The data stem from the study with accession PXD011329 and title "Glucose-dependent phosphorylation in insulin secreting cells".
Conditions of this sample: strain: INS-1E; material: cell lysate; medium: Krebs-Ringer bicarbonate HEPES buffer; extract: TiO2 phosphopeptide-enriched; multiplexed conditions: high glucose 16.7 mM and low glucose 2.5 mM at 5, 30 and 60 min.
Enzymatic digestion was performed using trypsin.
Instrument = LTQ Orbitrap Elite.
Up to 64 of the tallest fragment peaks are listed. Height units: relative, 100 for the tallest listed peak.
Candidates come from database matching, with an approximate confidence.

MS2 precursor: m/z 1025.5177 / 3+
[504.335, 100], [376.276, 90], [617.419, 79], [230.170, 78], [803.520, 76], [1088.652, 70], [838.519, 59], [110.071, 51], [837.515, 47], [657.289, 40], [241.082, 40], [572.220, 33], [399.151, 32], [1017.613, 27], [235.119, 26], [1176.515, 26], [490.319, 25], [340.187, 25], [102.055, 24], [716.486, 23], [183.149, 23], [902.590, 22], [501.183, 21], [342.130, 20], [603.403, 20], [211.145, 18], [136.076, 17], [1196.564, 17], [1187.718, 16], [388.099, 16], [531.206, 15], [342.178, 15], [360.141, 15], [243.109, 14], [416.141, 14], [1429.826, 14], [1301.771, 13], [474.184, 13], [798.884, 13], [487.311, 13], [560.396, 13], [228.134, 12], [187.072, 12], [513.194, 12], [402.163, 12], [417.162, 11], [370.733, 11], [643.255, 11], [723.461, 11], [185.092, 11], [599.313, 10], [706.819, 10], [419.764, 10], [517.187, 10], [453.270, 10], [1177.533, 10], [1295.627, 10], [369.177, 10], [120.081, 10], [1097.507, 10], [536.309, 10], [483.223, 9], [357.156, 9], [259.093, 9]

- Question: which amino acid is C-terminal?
  Lysine, i.e. K.

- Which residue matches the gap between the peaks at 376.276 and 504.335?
  With a residue mass of 128.059, glutamine (Q) matches the gap of 128.059.

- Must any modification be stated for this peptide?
  Yes. To be listed: acetylation on the N-terminus and a TMT 6/10/11-plex tag on K29.

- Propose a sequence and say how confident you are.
  [+42.0106]-SETGGGEDGSAGLEVSAVQNVADVSVLQK[+229.1629] (99%)

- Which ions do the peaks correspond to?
  102.055 -> a1, 187.072 -> int. GE, 228.134 -> int. VQ, 230.170 -> whole tag, 241.082 -> b2-H2O, 243.109 -> int. QN, 259.093 -> b2, 342.130 -> b3-H2O, 342.178 -> int. VQN, 360.141 -> b3, 376.276 -> y1, 399.151 -> b4-H2O, 417.162 -> b4, 474.184 -> b5, 487.311 -> y2-NH3, 504.335 -> y2, 513.194 -> b6-H2O, 531.206 -> b6, 617.419 -> y3, 716.486 -> y4, 803.520 -> y5, 902.590 -> y6, 1017.613 -> y7, 1088.652 -> y8, 1187.718 -> y9, 1301.771 -> y10, 1429.826 -> y11

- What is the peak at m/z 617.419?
  It is y3 at m/z 617.419: the last 3 residues (LQK), charge 1+.

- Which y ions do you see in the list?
  y1, y2, y3, y4, y5, y6, y7, y8, y9, y10 and y11.

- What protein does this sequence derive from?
  Cytoplasmic dynein 1 heavy chain 1 (Dync1h1, P38650), residues 2 to 30 (shared; other genes: 1).

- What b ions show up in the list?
  b2, b3, b4, b5 and b6.